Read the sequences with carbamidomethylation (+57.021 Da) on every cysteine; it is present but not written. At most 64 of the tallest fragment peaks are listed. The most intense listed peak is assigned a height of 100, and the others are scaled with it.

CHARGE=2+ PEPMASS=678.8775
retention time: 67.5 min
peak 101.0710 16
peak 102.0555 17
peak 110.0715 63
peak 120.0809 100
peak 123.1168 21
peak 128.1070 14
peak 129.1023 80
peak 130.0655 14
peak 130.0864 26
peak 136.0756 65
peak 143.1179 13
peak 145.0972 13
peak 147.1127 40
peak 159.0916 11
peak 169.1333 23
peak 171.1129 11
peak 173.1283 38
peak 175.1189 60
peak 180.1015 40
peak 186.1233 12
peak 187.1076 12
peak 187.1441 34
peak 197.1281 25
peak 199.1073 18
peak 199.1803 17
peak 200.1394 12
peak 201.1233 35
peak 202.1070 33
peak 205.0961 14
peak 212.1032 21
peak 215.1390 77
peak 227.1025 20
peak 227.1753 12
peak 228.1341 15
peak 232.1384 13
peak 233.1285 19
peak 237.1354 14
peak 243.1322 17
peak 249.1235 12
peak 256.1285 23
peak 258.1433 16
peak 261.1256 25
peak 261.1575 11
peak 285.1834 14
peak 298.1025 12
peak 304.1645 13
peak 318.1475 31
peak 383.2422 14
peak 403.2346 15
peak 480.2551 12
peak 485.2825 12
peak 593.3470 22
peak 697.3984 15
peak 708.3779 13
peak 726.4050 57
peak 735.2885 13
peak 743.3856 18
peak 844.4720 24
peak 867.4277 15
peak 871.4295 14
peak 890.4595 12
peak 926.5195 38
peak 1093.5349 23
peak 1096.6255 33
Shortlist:
1) IM[Oxidation]GISLPLFHGR [99%]
Chemical formula: C62H101N17O15S; Calculated mass: 1355.7384 Da; Precursor mass error: +1.5 ppm; Bond coverage: 6 of 11; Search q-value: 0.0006; From protein: 2-acylglycerol O-acyltransferase 2 (Mogat2, Q80W94)
Interpreted peaks:
120.0809  immonium F
110.0715  immonium H
175.1189  y1+
726.4050  y6+
926.5195  y8+
1096.6255  y10+
318.1475  b3+
197.1281  b2-CH4SO+
261.1256  b2+
233.1285  a2+
258.1433  int(GIS)
232.1384  y2+

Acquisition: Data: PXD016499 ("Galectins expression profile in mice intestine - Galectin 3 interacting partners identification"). The sample comes from Mus musculus. Sample details: strain: C57BL/6; material: jejunum enterocytes. enzyme=trypsin. Precursor fragmentation: HCD.